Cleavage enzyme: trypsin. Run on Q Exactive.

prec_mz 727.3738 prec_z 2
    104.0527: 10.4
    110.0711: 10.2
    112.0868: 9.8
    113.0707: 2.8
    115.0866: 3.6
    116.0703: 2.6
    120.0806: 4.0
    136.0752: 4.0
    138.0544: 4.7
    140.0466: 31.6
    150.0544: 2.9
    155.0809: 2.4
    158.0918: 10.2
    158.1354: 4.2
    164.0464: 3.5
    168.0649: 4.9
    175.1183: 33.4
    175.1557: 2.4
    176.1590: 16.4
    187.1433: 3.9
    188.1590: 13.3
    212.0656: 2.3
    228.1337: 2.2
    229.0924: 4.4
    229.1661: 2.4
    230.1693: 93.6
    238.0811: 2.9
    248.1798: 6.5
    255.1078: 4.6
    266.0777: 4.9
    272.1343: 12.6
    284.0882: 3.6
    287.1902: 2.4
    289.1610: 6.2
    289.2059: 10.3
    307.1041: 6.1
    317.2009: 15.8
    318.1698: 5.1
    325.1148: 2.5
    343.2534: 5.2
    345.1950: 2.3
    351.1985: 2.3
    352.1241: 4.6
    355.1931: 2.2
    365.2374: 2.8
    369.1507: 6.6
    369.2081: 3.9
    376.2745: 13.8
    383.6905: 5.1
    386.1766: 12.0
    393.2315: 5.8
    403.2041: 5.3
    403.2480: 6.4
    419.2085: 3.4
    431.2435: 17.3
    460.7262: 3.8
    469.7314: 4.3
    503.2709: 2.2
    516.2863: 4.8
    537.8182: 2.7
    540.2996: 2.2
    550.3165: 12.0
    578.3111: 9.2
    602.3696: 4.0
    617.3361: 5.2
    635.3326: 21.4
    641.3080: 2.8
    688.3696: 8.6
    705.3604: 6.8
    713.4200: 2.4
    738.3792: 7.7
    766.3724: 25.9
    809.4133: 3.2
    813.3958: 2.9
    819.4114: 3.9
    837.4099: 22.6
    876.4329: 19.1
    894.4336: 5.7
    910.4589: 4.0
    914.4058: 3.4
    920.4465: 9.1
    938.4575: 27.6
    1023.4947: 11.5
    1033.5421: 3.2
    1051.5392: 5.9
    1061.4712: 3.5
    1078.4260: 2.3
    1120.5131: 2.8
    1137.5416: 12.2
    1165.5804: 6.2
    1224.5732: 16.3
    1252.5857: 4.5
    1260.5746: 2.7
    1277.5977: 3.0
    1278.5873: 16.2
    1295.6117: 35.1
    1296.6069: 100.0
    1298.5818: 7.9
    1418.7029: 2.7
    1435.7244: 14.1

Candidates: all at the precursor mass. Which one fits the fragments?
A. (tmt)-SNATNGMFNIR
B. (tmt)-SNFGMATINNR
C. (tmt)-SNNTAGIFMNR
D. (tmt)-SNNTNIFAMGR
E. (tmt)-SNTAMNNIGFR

B = (tmt)-SNFGMATINNR. Matches (b and y ions) = 5 for A, 19 for B, 7 for C, 5 for D and 5 for E.

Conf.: firm
Peak annotations: imm(M) 104.0527 | imm(R-NH3) 112.0868 | imm(F) 120.0806 | y1-NH3 158.0918 | y1 175.1183 | tag ion 230.1693 | y2-NH3 272.1343 | y2 289.1610 | a1 289.2059 | b1 317.2009 | y3-NH3 386.1766 | y3 403.2041 | a2 403.2480 | b2 431.2435 | y4 516.2863 | a3 550.3165 | b3 578.3111 | y5 617.3361 | b4 635.3326 | y6 688.3696 | a5 738.3792 | b5 766.3724 | a6 809.4133 | y7 819.4114 | b6 837.4099 | y8 876.4329 | a7 910.4589 | b7-H2O 920.4465 | b7 938.4575 | y9 1023.4947 | b8 1051.5392 | y10-NH3 1120.5131 | y10 1137.5416 | b9 1165.5804